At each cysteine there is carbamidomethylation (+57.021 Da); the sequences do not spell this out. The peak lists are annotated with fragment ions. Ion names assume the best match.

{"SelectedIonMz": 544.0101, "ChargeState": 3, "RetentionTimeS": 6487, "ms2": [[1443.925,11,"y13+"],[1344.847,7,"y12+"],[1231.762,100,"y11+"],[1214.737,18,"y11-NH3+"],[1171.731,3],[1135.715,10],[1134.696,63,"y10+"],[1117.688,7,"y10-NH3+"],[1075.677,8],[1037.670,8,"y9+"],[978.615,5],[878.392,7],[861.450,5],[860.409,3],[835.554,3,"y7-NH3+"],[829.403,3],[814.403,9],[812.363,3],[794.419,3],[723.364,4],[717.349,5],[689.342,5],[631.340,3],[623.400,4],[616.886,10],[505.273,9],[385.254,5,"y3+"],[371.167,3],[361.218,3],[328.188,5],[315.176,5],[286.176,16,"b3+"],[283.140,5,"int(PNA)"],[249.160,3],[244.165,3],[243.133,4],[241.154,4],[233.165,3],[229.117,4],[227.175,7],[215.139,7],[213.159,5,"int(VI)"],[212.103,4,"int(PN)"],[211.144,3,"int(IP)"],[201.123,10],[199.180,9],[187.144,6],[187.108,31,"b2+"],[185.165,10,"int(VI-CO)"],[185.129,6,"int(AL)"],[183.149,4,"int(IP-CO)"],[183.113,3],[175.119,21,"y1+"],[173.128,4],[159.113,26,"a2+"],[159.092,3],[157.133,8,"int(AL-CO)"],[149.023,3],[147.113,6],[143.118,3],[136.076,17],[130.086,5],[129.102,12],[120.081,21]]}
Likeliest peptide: SVVIPPNALVVRPIR (high, 99%)
Mods: none | Theoretical neutral mass: 1629.0090 Da | Bond coverage: 7 of 14 | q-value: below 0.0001 | Source protein: Putative leucine-rich repeat-containing protein (G4VF95) | Protein's organism: Schistosoma mansoni

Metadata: Sample species: Schistosoma mansoni. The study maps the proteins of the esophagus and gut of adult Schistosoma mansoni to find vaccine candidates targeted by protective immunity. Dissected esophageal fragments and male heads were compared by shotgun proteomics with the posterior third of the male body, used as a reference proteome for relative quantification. Sample conditions: material: male head; time: adult, 45 days after mouse infection; sex: male. Proteins were digested with trypsin.